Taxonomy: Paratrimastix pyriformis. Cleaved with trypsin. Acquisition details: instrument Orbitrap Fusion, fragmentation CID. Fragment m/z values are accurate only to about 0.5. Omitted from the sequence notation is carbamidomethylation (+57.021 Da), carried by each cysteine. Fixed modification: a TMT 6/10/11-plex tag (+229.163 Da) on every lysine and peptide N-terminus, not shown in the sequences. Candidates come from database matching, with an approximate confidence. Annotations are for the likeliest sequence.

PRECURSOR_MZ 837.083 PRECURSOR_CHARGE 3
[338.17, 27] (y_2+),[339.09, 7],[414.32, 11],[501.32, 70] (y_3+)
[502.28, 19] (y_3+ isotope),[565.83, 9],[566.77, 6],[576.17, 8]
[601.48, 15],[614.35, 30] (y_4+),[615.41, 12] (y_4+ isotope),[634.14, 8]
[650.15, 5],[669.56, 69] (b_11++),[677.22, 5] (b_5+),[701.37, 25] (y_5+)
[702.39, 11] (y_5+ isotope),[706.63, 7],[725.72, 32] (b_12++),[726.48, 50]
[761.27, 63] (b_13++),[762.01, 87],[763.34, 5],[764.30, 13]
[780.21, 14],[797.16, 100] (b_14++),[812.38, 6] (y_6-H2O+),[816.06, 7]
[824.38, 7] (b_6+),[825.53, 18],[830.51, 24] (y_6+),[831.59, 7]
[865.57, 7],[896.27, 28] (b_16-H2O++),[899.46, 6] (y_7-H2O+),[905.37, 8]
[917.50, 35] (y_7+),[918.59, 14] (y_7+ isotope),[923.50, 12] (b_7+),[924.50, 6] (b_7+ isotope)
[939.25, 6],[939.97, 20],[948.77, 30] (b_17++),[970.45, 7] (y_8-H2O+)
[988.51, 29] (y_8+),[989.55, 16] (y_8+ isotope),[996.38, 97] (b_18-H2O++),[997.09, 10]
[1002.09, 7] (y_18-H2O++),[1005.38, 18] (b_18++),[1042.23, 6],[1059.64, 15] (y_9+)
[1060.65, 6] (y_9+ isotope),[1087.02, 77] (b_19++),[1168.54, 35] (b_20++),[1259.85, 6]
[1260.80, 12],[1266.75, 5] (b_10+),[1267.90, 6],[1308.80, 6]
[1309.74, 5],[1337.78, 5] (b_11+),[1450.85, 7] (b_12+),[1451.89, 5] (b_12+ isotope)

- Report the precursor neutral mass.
  2508.227 Da, calculated as (m/z − 1.00728) × 3.

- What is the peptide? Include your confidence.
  {"DGSTSFVDLDALAASESLYYR": 0.99}

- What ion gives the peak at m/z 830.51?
  You are looking at y_6+ at m/z 830.51, which corresponds to the last 6 residues (ESLYYR), charge 1+.

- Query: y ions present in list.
  y2, y3, y4, y5, y6, y7, y8 and y9.

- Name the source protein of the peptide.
  Membrane-associated protein (PAPYR_1043, A0ABQ8UVC9), residues 1367 to 1387.

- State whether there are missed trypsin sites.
  Zero.